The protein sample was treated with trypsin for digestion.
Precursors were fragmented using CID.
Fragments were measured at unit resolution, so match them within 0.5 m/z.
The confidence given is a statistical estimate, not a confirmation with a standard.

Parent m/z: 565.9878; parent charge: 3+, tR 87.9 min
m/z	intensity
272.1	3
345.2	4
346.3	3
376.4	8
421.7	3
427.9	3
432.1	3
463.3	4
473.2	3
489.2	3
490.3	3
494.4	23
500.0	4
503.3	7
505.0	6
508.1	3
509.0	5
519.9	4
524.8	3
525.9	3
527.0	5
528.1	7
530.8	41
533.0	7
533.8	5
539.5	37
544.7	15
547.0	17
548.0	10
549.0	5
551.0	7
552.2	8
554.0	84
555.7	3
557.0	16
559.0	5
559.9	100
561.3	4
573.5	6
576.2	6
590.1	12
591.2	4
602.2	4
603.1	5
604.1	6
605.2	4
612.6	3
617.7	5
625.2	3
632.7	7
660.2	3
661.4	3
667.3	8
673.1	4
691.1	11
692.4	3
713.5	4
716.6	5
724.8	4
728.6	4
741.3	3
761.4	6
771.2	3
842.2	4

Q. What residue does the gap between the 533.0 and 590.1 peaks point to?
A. Difference 57.1, in line with glycine (G) (residue mass 57.0).

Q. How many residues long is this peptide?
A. A total of 14 residues.

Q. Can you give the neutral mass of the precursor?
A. 1694.942 Da, found by subtracting 1.00728 from the m/z and multiplying the difference by 3.

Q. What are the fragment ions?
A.
432.1 y4
494.4 b7-H2O(2+)
533.0 y5
544.7 b8-H2O(2+)
554.0 b8(2+)
559.9 precursor-H2O(3+)
590.1 y6
591.2 y6+i
667.3 b11-H2O(2+)
691.1 y7
741.3 b5

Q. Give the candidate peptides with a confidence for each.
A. [+229.1629]-VLLGETYTGTSVAR - 0.99

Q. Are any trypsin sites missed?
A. None present.

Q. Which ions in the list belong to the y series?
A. y4, y5, y6 and y7.